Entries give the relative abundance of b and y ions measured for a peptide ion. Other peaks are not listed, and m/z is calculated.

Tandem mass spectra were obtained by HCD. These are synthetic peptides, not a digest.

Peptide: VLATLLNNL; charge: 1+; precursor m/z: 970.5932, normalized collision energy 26
m/z 213.160: 7 (b2), m/z 246.145: 10 (y2), m/z 284.197: 7 (b3), m/z 360.188: 18 (y3), m/z 385.245: 38 (b4), m/z 473.272: 34 (y4),
m/z 498.329: 100 (b5), m/z 586.356: 21 (y5), m/z 611.413: 61 (b6), m/z 687.404: 19 (y6), m/z 725.456: 32 (b7), m/z 758.441: 15 (y7),
m/z 839.499: 38 (b8), m/z 871.525: 1 (y8)

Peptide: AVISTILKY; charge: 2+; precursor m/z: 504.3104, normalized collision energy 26
m/z 171.113: 51 (b2), m/z 182.081: 13 (y1), m/z 284.197: 12 (b3), m/z 310.176: 15 (y2), m/z 371.229: 4 (b4), m/z 413.773: 2 (b8^2),
m/z 419.258: 19 (y7^2), m/z 423.260: 10 (y3), m/z 468.792: 1 (y8^2), m/z 472.277: 2 (b5), m/z 536.344: 7 (y4), m/z 585.361: 7 (b6),
m/z 637.392: 19 (y5), m/z 698.445: 5 (b7), m/z 724.424: 67 (y6), m/z 826.540: 1 (b8), m/z 837.508: 100 (y7), m/z 936.576: 3 (y8)

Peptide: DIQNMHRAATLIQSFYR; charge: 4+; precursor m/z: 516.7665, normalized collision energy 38
m/z 175.119: 50 (y1), m/z 229.118: 16 (b2), m/z 338.182: 34 (y2), m/z 357.177: 8 (b3), m/z 448.214: 21 (b7^2), m/z 471.220: 12 (b4),
m/z 483.732: 29 (b8^2), m/z 485.251: 28 (y3), m/z 519.251: 51 (b9^2), m/z 569.775: 51 (b10^2), m/z 572.283: 100 (y4), m/z 602.260: 4 (b5),
m/z 626.317: 12 (b11^2), m/z 700.341: 56 (y5), m/z 739.319: 3 (b6), m/z 1037.495: 3 (b9), m/z 1138.542: 2 (b10), m/z 1251.626: 3 (b11)

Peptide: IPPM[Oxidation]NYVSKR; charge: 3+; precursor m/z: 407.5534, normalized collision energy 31
m/z 175.119: 30 (y1), m/z 195.627: 2 (y3^2), m/z 211.144: 10 (b2), m/z 303.214: 7 (y2), m/z 390.246: 77 (y3), m/z 457.232: 9 (y7^2),
m/z 489.314: 29 (y4), m/z 505.758: 100 (y8^2), m/z 554.284: 32 (y9^2), m/z 569.275: 5 (b5), m/z 652.378: 15 (y5), m/z 732.339: 2 (b6),
m/z 766.421: 43 (y6), m/z 913.456: 11 (y7)

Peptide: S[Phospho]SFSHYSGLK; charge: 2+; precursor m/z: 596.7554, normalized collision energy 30
m/z 147.113: 57 (y1), m/z 255.038: 3 (b2), m/z 260.197: 9 (y2), m/z 317.218: 12 (y3), m/z 352.690: 14 (y6^2), m/z 396.206: 21 (y7^2),
m/z 404.250: 19 (y4), m/z 469.740: 27 (y8^2), m/z 513.256: 18 (y9^2), m/z 567.314: 36 (y5), m/z 704.373: 34 (y6), m/z 791.405: 100 (y7),
m/z 938.473: 12 (y8), m/z 1025.505: 6 (y9), m/z 1046.398: 4 (b9)

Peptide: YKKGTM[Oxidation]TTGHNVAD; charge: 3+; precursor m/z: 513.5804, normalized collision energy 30
m/z 134.045: 45 (y1), m/z 205.082: 55 (y2), m/z 292.166: 13 (b2), m/z 492.745: 3 (b9^2), m/z 561.274: 74 (b10^2), m/z 612.274: 6 (y6),
m/z 618.296: 100 (b11^2), m/z 624.288: 10 (y12^2), m/z 667.830: 61 (b12^2), m/z 688.335: 3 (y13^2), m/z 703.348: 26 (b13^2), m/z 713.321: 6 (y7),
m/z 814.369: 6 (y8)

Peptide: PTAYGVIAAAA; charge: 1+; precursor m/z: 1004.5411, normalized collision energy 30
m/z 199.108: 11 (b2), m/z 270.145: 45 (b3), m/z 433.208: 26 (b4), m/z 490.230: 44 (b5), m/z 589.298: 100 (b6), m/z 702.382: 38 (b7),
m/z 773.419: 29 (b8), m/z 844.456: 17 (b9), m/z 915.493: 7 (b10)

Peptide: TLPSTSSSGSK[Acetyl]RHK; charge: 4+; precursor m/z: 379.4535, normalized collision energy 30
m/z 147.113: 41 (y1), m/z 215.139: 55 (b2), m/z 284.172: 6 (y2), m/z 349.209: 11 (y5^2), m/z 377.720: 46 (y6^2), m/z 399.224: 4 (b4),
m/z 421.236: 89 (y7^2), m/z 434.225: 11 (y12^3), m/z 440.273: 4 (y3), m/z 464.752: 100 (y8^2), m/z 508.268: 49 (y9^2), m/z 558.791: 22 (y10^2),
m/z 602.307: 40 (y11^2), m/z 697.410: 4 (y5), m/z 754.432: 24 (y6), m/z 841.464: 18 (y7)

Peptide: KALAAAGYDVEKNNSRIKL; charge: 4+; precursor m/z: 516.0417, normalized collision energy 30
m/z 132.102: 47 (y1), m/z 200.139: 6 (b2), m/z 260.197: 9 (y2), m/z 263.671: 3 (b6^2), m/z 313.223: 6 (b3), m/z 384.261: 15 (b4),
m/z 400.907: 12 (y10^3), m/z 422.754: 6 (y7^2), m/z 431.227: 3 (b9^2), m/z 439.249: 18 (y11^3), m/z 455.298: 47 (b5), m/z 486.801: 21 (y8^2),
m/z 493.604: 18 (y12^3), m/z 512.611: 24 (y13^3), m/z 526.335: 18 (b6), m/z 536.290: 18 (y14^3), m/z 551.322: 38 (y9^2), m/z 559.969: 9 (y15^3),
m/z 583.356: 53 (b7), m/z 583.648: 9 (y16^3), m/z 600.857: 38 (y10^2), m/z 609.330: 6 (b12^2), m/z 621.343: 9 (y17^3), m/z 644.022: 18 (b18^3),
m/z 645.022: 15 (y18^3), m/z 658.370: 100 (y11^2), m/z 666.351: 6 (b13^2), m/z 730.457: 3 (y6), m/z 739.902: 24 (y12^2), m/z 746.420: 6 (b8),
m/z 768.412: 56 (y13^2), m/z 803.931: 26 (y14^2), m/z 839.450: 24 (y15^2), m/z 844.500: 12 (y7), m/z 861.446: 15 (b9), m/z 874.968: 26 (y16^2)

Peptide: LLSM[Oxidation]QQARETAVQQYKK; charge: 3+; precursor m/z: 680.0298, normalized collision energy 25
m/z 227.175: 21 (b2), m/z 694.388: 4 (y5), m/z 725.394: 4 (y12^2), m/z 789.423: 8 (y13^2), m/z 862.941: 8 (y14^2), m/z 906.457: 100 (y15^2),
m/z 962.999: 8 (y16^2)

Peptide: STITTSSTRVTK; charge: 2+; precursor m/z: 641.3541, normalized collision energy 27
m/z 147.113: 10 (y1), m/z 189.087: 14 (b2), m/z 248.160: 10 (y2), m/z 302.171: 8 (b3), m/z 403.219: 17 (b4), m/z 440.248: 5 (y8^2),
m/z 468.243: 8 (b9^2), m/z 490.772: 31 (y9^2), m/z 503.330: 4 (y4), m/z 547.314: 57 (y10^2), m/z 597.838: 8 (y11^2), m/z 604.378: 6 (y5),
m/z 691.410: 20 (y6), m/z 778.442: 43 (y7), m/z 879.489: 61 (y8), m/z 935.479: 6 (b9), m/z 980.537: 100 (y9), m/z 1034.548: 12 (b10),
m/z 1093.621: 13 (y10), m/z 1135.595: 15 (b11)

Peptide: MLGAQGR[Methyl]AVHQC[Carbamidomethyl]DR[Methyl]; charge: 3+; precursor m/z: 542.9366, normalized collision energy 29
m/z 189.135: 6 (y1), m/z 245.132: 8 (b2), m/z 302.153: 3 (b3), m/z 365.158: 3 (y5^2), m/z 464.192: 2 (y3), m/z 563.780: 3 (y9^2),
m/z 592.251: 4 (y4), m/z 627.810: 7 (y10^2), m/z 663.328: 6 (y11^2), m/z 691.839: 100 (y12^2), m/z 719.838: 1 (b13^2), m/z 729.310: 3 (y5),
m/z 748.381: 30 (y13^2), m/z 898.493: 2 (b9)

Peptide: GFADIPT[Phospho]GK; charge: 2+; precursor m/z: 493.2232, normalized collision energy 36
m/z 147.113: 20 (y1), m/z 204.134: 19 (y2), m/z 205.097: 100 (b2), m/z 276.134: 17 (b3), m/z 391.161: 16 (b4), m/z 482.201: 32 (y4),
m/z 595.285: 15 (y5), m/z 710.312: 9 (y6), m/z 781.349: 11 (y7)